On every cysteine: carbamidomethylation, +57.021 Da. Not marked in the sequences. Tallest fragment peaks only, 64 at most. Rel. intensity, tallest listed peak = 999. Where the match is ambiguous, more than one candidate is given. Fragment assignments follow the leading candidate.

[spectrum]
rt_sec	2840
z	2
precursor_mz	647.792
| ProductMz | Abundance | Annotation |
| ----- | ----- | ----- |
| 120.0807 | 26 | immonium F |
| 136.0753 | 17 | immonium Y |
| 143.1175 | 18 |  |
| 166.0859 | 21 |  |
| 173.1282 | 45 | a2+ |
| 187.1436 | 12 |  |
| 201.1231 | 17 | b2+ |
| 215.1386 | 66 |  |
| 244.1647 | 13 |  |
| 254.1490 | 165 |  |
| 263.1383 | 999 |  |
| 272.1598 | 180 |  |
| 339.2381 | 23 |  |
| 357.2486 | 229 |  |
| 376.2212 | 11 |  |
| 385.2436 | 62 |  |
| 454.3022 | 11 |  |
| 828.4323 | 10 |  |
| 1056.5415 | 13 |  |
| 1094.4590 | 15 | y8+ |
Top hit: TVDYFMDFTR
Posterior probability: 0.60
Other contenders: none of these (0.40)

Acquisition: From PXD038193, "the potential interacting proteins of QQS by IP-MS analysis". Species: Arabidopsis thaliana. Digestion: trypsin. Instrument and fragmentation method: LTQ, HCD.